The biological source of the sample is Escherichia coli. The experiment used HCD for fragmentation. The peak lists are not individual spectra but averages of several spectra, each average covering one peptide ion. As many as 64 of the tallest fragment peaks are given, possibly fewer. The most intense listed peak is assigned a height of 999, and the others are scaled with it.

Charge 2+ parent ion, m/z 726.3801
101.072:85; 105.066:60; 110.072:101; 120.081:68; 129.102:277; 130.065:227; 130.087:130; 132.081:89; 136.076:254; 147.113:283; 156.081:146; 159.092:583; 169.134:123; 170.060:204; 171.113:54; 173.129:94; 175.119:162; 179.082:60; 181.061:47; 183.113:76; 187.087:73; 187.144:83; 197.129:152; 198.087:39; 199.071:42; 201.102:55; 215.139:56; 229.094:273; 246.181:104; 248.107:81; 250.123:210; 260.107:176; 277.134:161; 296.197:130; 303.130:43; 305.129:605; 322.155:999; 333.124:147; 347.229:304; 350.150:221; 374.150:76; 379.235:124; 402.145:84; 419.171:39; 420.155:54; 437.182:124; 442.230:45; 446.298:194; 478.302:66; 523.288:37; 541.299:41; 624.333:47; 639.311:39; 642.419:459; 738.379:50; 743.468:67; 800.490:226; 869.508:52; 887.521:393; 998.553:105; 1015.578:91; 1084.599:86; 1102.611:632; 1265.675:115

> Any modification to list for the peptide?
Nope.

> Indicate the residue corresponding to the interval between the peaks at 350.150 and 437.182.
Peak-to-peak difference 87.032; matches serine (S), residue mass 87.032.

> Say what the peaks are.
322.155: a2
1102.611: y11
159.092: immonium W
642.419: y6
887.521: y9
347.229: y3
147.113: y1
129.102: y1-H2O
136.076: immonium Y
800.490: y8
350.150: b2
446.298: y4
197.129: int(PV)
296.197: int(PVV)
130.087: y1-NH3
437.182: b3
169.134: int(PV-CO)
1265.675: y12
998.553: y10-NH3
246.181: y2
1015.578: y10
1084.599: y11-H2O
101.072: immonium Q
743.468: y7
869.508: y9-H2O
624.333: y12-H2O(2+)
303.130: int(SQS)
419.171: b3-H2O

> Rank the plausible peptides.
WYSQSGTPVVTVK
P(correct): 0.99

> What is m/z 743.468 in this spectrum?
The peak at m/z 743.468 is y7: the last 7 residues (TPVVTVK), charge 1+.

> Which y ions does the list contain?
y1, y2, y3, y4, y6, y7, y8, y9, y10, y11 and y12.

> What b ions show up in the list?
b2 and b3.